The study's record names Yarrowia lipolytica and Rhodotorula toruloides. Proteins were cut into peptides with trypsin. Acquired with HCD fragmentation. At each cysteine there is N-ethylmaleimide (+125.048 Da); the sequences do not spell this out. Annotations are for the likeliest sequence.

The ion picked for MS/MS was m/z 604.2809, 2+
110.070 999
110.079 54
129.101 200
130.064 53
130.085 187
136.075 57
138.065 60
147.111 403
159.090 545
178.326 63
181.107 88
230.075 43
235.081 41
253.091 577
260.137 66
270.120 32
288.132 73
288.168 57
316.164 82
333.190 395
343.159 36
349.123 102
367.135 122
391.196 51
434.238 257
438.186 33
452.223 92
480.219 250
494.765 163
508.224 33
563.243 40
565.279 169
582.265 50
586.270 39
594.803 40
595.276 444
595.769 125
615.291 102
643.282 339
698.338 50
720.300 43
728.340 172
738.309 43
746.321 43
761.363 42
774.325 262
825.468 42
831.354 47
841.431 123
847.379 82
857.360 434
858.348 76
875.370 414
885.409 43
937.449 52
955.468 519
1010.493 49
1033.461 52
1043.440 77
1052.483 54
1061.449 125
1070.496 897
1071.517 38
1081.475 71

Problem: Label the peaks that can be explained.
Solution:
immonium H 110.070
y8 1070.496
b2 253.091
immonium W 159.090
y7 955.468
prec-H2O++ 595.276
b7-H2O 857.360
b7 875.370
y1 147.111
y2 333.190
b5 643.282
b6 774.325
y3 434.238
b4 480.219
y1-H2O 129.101
y1-NH3 130.085
y5 728.340
y4 565.279
b8 1061.449
prec-NH3++ 595.769
y6 841.431
b3 367.135
a5 615.291
b3-H2O 349.123
a4 452.223
y2-NH3 316.164
a7 847.379
b8-H2O 1043.440
b7-NH3 858.348
internal-TW 288.132
internal-TW-CO 260.137
immonium Y 136.075
y8-H2O 1052.483
y7-H2O 937.449
internal-NLY 391.196
internal-DN 230.075
b2-H2O 235.081
internal-DNL 343.159
b7++ 438.186

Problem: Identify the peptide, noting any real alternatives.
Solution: HDNLYMTWK
Chance of being right: 0.99